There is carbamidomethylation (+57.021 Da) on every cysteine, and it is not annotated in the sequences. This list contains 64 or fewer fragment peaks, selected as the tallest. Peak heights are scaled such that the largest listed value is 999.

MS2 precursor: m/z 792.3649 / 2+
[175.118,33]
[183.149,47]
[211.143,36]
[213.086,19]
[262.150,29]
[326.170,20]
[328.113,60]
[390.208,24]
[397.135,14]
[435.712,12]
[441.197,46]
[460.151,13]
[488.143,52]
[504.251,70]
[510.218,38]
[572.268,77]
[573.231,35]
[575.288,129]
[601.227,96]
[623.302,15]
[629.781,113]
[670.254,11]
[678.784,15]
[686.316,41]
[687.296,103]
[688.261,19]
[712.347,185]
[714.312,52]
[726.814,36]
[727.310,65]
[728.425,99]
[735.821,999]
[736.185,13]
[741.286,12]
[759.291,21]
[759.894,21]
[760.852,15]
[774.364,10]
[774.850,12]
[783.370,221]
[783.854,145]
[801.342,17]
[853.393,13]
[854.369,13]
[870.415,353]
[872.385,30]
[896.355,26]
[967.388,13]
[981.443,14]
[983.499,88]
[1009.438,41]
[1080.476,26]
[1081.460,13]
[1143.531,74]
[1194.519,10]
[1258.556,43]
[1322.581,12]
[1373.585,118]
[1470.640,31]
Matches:
1. IPDDCISAHANQSR, 99%
Formula: C63H102N22O24S
Bonds covered: 13 of 13
Measured neutral mass: 1582.715 Da
Residues whose order the peaks leave open: none
Fragment ions:
[175.118,33] y1
[183.149,47] a2
[211.143,36] b2
[213.086,19] int. PD
[262.150,29] y2
[326.170,20] b3
[328.113,60] int. PDD
[390.208,24] y3
[397.135,14] n/a
[435.712,12] y8++
[441.197,46] b4
[460.151,13] n/a
[488.143,52] int. PDDC
[504.251,70] y4
[510.218,38] n/a
[572.268,77] y10++
[573.231,35] a5
[575.288,129] y5
[601.227,96] b5
[623.302,15] n/a
[629.781,113] y11++
[670.254,11] n/a
[678.784,15] y12-NH3++
[686.316,41] a6
[687.296,103] y12++
[688.261,19] int. PDDCIS
[712.347,185] y6
[714.312,52] b6
[726.814,36] y13-H2O++
[727.310,65] y13-NH3++
[728.425,99] n/a
[735.821,999] y13++
[736.185,13] n/a
[741.286,12] n/a
[759.291,21] n/a
[759.894,21] n/a
[760.852,15] n/a
[774.364,10] n/a
[774.850,12] n/a
[783.370,221] n/a
[783.854,145] precursor-NH3++
[801.342,17] b7
[853.393,13] y8-NH3
[854.369,13] b8-H2O
[870.415,353] y8
[872.385,30] b8
[896.355,26] n/a
[967.388,13] n/a
[981.443,14] a9
[983.499,88] y9
[1009.438,41] b9
[1080.476,26] b10
[1081.460,13] n/a
[1143.531,74] y10
[1194.519,10] b11
[1258.556,43] y11
[1322.581,12] b12
[1373.585,118] y12
[1470.640,31] y13

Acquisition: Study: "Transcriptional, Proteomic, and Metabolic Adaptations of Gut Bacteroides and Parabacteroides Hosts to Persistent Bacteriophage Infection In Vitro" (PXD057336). The peptides result from digestion with trypsin. Mass spectrometer: Orbitrap Exploris 480. Fragmentation method: HCD.